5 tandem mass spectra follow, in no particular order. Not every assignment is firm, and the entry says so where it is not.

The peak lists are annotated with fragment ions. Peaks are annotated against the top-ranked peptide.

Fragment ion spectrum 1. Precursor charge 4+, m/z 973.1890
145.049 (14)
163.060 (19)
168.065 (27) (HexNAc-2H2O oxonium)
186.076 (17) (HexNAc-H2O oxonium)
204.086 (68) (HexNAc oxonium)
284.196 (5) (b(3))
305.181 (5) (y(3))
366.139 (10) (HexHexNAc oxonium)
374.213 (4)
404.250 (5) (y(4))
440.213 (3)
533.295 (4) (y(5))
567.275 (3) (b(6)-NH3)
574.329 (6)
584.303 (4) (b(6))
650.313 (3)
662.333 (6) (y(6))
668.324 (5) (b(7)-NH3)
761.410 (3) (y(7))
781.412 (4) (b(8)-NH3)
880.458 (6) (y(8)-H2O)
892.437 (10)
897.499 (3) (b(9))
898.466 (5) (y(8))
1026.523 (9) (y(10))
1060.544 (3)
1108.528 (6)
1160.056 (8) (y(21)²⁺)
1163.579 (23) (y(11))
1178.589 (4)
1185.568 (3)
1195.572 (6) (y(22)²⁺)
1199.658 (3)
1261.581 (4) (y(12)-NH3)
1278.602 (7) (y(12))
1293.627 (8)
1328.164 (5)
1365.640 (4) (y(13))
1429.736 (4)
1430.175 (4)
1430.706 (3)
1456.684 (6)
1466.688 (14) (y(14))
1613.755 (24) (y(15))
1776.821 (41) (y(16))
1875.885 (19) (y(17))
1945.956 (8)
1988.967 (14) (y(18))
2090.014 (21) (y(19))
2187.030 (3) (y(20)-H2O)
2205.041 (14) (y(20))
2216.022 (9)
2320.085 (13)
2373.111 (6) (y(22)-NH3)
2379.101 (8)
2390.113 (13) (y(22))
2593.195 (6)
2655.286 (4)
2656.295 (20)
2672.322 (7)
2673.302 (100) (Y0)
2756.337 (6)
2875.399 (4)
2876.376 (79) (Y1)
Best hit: LGLAN[Glycan:HexNAc2Hex5]DTLVYFTSDHGAHVEEVSAK (prob. 90%)

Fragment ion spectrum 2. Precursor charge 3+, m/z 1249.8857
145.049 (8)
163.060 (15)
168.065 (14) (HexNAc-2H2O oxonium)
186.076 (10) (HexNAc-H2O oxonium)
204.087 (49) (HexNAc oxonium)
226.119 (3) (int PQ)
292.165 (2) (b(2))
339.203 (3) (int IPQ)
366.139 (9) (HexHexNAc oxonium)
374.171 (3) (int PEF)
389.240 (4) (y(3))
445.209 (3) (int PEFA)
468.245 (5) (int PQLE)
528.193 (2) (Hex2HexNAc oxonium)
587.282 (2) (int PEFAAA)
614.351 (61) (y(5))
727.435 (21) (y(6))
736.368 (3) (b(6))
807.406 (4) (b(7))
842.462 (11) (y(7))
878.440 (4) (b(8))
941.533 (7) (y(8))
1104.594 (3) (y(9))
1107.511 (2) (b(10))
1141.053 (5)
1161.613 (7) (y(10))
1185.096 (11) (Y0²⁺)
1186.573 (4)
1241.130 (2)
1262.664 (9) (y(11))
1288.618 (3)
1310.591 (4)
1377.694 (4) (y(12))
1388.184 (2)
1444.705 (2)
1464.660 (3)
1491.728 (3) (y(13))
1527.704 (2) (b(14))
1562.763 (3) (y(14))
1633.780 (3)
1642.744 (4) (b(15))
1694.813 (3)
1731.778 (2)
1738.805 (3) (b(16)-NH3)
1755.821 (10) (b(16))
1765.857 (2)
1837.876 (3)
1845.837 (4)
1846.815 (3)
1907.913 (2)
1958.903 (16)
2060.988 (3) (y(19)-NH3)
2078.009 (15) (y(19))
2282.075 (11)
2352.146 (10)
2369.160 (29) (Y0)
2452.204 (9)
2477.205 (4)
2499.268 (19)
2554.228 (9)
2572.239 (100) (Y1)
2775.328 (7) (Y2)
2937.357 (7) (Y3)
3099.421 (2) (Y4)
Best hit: YKPEFAAAN[Glycan:HexNAc2Hex6]DTGYVDIPQLEK (prob. 90%)

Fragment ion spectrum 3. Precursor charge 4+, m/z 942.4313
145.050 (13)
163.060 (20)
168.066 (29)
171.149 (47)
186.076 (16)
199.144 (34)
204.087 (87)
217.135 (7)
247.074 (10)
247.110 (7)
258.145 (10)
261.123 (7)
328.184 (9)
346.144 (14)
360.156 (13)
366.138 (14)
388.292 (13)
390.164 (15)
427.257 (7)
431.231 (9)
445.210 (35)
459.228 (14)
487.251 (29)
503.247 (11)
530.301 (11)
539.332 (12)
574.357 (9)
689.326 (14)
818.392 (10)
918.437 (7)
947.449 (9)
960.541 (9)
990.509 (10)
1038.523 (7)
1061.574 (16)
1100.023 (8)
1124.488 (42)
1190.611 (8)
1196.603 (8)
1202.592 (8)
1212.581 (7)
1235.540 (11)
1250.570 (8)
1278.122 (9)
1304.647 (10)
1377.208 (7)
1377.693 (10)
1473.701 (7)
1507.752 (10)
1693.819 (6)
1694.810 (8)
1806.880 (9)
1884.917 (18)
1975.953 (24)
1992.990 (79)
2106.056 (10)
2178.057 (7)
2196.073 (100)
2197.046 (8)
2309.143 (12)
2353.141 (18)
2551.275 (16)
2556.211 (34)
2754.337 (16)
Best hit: unknown

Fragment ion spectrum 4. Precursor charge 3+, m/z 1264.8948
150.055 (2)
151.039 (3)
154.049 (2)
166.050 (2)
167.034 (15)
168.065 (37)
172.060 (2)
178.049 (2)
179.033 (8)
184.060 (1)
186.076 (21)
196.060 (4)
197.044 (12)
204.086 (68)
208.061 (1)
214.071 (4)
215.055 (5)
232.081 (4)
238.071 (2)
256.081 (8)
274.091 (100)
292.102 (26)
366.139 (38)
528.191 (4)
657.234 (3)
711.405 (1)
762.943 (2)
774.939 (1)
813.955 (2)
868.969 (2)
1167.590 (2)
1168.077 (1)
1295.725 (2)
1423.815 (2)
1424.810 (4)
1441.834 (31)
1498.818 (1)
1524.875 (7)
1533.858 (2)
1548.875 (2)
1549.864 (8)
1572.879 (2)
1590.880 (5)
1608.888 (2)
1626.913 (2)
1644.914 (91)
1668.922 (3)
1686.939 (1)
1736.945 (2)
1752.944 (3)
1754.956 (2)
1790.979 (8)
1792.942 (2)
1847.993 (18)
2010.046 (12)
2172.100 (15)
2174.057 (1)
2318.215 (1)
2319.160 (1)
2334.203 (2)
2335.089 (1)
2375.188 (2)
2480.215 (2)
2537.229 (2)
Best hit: unidentified

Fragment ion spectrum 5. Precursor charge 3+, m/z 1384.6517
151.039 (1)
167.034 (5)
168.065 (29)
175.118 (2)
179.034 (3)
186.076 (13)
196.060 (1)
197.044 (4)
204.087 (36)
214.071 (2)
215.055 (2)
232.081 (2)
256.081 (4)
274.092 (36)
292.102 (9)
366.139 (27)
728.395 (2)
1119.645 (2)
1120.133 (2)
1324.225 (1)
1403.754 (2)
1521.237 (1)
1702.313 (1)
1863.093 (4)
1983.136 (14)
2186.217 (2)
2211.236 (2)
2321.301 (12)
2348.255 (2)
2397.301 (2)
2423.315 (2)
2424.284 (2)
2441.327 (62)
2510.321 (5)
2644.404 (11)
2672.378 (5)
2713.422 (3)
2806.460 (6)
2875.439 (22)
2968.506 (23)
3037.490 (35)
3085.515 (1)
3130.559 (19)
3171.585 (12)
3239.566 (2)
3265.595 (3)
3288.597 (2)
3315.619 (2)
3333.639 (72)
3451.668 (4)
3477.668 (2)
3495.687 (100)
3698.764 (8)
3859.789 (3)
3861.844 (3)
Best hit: unknown

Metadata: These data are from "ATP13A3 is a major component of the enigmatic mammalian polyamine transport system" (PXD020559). The origin of the sample is Cricetulus griseus. Proteins were cut into peptides with trypsin. Instrument: Q Exactive HF. The software merged each recognised isotope cluster into one peak at charge 1.